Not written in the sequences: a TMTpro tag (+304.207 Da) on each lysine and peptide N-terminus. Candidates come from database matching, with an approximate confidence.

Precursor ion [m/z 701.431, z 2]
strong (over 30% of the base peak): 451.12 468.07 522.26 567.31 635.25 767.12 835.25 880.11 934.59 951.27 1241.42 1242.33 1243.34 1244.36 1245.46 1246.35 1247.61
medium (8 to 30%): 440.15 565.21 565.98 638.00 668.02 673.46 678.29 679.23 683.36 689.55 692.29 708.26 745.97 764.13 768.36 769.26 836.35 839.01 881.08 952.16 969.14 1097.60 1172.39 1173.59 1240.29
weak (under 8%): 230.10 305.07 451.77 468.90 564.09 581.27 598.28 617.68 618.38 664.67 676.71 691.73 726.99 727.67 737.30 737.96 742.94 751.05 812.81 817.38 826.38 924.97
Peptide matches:
1. YVAELAK	99%
Modified residues: only the fixed ones
Formula: C53[13C]14H110N10[15N]4O17
Cleavages seen: 6 of 6
Protein: Gp17.2 (17.2, B6V2R6)
Protein's organism: Bacillus phage
Measured neutral mass: 1400.847 Da
Order taken from the database: none
Assignments:
a1	440.15
y1	451.12
b1	468.07
b1 13C	468.90
y2	522.26
b2	567.31
y3-NH3	618.38
y3	635.25
b3	638.00
parent-H2O 2+	692.29
y4	764.13
b4	767.12
y5-H2O	817.38
y5	835.25
y5 13C	836.35
b5	880.11
b5 13C	881.08
y6	934.59
b6	951.27
b6 13C	952.16

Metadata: The sample was obtained from Bacillus phage SPO1. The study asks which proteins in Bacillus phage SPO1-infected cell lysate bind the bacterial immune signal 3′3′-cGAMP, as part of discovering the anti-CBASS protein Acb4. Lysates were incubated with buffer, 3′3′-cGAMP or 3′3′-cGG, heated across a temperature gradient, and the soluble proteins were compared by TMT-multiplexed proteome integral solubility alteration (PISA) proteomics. Conditions of this sample: material: phage-infected cell lysate; extract: soluble protein after heat treatment (PISA); multiplexed conditions: buffer control, 3′3′-cGAMP 200 µM, 3′3′-cGG 200 µM; heat gradient 48–58 °C. The proteins were cleaved with trypsin. Recorded with CID fragmentation (instrument: Orbitrap Eclipse). Fragments were measured at unit resolution, so match them within 0.5 m/z.